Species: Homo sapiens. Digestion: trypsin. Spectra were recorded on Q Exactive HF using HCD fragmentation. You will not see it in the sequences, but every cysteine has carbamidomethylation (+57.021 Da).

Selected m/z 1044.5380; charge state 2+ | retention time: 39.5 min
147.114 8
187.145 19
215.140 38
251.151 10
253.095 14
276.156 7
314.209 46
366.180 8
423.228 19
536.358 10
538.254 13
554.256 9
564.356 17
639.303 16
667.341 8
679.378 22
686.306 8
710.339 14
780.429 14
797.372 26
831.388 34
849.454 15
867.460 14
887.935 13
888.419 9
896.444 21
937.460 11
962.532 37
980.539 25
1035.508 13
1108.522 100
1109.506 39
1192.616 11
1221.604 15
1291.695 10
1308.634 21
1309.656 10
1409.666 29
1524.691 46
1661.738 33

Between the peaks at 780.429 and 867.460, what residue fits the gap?
Difference 87.031, in line with serine (S) (residue mass 87.032).

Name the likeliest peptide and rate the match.
  TIVLHDTSLPDVSATDFEK, 0.99

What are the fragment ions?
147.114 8 y1
187.145 19 a2
215.140 38 b2
251.151 10 internal LH
253.095 14 internal HD
276.156 7 y2
314.209 46 b3
366.180 8 internal LHD
423.228 19 y3
536.358 10 a5
538.254 13 y4
554.256 9 none
564.356 17 b5
639.303 16 y5
667.341 8 none
679.378 22 b6
686.306 8 none
710.339 14 y6
780.429 14 b7
797.372 26 y7
831.388 34 y15 2+
849.454 15 b8-H2O
867.460 14 b8
887.935 13 y16 2+
888.419 9 none
896.444 21 y8
937.460 11 y17 2+
962.532 37 b9-H2O
980.539 25 b9
1035.508 13 none
1108.522 100 y10
1109.506 39 none
1192.616 11 b11
1221.604 15 y11
1291.695 10 b12
1308.634 21 y12
1309.656 10 none
1409.666 29 y13
1524.691 46 y14
1661.738 33 none

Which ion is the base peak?
For m/z 1108.522, the assignment is y10: the last 10 residues (PDVSATDFEK), charge 1+.